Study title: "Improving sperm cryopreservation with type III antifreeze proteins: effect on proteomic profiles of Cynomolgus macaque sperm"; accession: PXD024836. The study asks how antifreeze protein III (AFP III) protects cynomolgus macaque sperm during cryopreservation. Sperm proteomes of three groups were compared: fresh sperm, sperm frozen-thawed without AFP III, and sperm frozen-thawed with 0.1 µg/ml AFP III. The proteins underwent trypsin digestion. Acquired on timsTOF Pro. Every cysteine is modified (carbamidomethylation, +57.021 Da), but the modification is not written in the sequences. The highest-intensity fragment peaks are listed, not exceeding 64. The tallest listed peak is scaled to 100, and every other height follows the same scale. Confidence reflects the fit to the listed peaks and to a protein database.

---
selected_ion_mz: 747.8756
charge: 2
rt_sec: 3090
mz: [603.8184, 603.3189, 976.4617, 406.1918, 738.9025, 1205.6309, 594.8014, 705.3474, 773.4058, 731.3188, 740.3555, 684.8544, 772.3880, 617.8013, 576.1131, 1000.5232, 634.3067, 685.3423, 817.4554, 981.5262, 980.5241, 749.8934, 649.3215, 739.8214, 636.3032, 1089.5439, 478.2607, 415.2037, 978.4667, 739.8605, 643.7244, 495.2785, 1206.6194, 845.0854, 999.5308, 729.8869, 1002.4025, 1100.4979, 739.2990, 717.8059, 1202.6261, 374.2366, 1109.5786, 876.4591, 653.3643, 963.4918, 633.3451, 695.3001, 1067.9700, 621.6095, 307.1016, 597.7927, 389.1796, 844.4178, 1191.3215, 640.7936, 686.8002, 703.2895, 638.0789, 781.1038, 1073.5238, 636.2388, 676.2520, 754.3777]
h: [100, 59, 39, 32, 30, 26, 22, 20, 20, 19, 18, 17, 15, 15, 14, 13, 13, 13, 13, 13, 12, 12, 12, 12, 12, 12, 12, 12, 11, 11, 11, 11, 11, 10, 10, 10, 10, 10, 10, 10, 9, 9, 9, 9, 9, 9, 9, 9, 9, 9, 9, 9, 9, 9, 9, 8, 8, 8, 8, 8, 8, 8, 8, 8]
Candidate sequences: {"YELIDIPMDSK[Carbamyl]K": "speculative", "YELIDIPMDSKK[Carbamyl]": "speculative"}
Interpreted peaks for the first candidate:
- b3, 406.1918
- y7-NH3, 844.4178
- y8, 976.4617
- y9, 1089.5439
- y10, 1202.6261